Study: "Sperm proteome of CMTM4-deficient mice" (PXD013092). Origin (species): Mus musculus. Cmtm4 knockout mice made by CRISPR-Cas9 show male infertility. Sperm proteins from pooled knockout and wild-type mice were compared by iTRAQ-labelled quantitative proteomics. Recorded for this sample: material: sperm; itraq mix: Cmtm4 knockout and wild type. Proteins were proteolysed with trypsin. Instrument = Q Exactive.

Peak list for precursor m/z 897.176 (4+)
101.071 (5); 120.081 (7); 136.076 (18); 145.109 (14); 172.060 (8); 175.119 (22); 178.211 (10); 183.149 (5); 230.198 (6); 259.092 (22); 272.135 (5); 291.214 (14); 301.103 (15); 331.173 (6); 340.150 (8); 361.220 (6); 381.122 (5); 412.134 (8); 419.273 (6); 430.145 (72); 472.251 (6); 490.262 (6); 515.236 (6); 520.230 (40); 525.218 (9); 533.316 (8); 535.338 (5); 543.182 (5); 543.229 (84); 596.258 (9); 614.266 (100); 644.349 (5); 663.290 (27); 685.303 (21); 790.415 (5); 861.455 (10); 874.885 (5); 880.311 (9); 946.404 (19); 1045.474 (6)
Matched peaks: b5 at 663.290 | b8 at 946.404 | Imm-Y at 136.076 | y1 at 291.214 | whole tag at 145.109 | y6 at 861.455 | y3 at 533.316 | y2 at 419.273 | b9 at 1045.474 | b2 at 331.173 | y4-NH3 at 644.349 | y5 at 790.415 | Imm-Q at 101.071
Leading candidate: [iTRAQ4plex]-GEMSNPGEVC[Carbamidomethyl]SALNLC[Carbamidomethyl]QSLQEYLAEQNQK[iTRAQ4plex]
Assignment confidence: 0.90
Other possibilities: nothing close
Modified residues: an iTRAQ 4-plex tag on the N-terminus, carbamidomethylation on C10, carbamidomethylation on C16 and an iTRAQ 4-plex tag on K29; Molecular formula: C143[13C]6H241N41[15N]2O53S3; Monoisotopic mass: 3584.6789 Da; Explained intensity: 22%; Organism: Mus musculus; Order not fixed by the main ion series: G1-E2, M3-N5, P6-E8, C10-L23, E25-Q26